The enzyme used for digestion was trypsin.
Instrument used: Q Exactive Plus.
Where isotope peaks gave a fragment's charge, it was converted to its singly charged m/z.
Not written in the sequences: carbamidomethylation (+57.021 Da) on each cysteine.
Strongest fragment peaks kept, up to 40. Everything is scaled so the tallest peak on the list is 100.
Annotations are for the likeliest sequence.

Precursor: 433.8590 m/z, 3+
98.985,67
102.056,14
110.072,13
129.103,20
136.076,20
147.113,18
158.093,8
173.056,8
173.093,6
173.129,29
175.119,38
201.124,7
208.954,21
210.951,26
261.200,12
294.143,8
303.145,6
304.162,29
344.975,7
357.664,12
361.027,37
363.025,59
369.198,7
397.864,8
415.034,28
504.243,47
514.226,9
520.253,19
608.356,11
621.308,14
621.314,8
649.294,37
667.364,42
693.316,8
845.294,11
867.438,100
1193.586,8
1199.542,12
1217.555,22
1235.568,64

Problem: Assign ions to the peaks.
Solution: 175.12 = y1 +R, 304.16 = y2 +E, 504.24 = y4 +AE, 520.25 = b4, 649.29 = b5 +E, 158.09 = y1-NH3, 303.15 = b2-NH3, 102.06 = E immonium, 136.08 = Y immonium

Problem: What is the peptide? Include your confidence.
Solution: YRAEEM[Oxidation]AEER
Confidence: 99%

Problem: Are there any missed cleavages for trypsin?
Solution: Missed after R2; count 1.

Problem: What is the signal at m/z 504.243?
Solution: The peak at m/z 504.243 is y4: the last 4 residues (AEER), charge 1+.